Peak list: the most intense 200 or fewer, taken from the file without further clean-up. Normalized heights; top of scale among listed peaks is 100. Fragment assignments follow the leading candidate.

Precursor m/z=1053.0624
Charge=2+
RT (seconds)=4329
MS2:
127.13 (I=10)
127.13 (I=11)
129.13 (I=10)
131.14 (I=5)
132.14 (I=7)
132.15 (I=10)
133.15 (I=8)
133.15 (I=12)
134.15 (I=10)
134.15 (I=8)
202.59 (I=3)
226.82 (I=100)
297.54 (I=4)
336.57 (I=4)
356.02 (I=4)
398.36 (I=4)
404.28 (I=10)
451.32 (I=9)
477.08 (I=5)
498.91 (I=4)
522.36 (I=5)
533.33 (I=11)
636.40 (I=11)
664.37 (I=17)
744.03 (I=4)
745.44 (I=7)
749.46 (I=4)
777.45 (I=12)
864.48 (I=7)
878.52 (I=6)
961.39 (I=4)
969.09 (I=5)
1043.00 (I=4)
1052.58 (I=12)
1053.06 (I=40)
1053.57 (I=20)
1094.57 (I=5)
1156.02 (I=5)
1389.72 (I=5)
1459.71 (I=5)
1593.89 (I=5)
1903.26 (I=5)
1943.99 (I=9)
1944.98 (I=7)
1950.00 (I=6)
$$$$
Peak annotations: 451.32 y1 +K(+304.21); 522.36 y2 +A; 636.40 y4 +GG; 1094.57 y9; 404.28 b1 +(+304.21)-V; 533.33 b2 +E; 664.37 b3 +M; 777.45 b4 +I; 864.48 b5 +S; 749.46 a4; 1053.06 parent++; 127.13 tag reporter; 127.13 tag reporter; 129.13 tag reporter; 131.14 tag reporter; 132.14 tag reporter; 132.15 tag reporter; 133.15 tag reporter; 133.15 tag reporter; 134.15 tag reporter; 134.15 tag reporter; 1053.57 parent++ M+1
Sequence: (+304.21)-VEMISFSEGNAGGAK(+304.21) - medium; alternatively (+304.21)-VEMLSFSEGNAGGAK(+304.21) - very low
The sequence fits with Ile and with Leu.

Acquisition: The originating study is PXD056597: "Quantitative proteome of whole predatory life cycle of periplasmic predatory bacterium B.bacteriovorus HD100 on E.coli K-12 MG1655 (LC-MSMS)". The sample was obtained from Bdellovibrio bacteriovorus HD100. Experimental condition: strain: HD100 and K-12 MG1655; material: cell pellet; genotype: wild type; medium: Ca/HEPES buffer. Protease used: trypsin. Mass spectrometer: Orbitrap Fusion Lumos.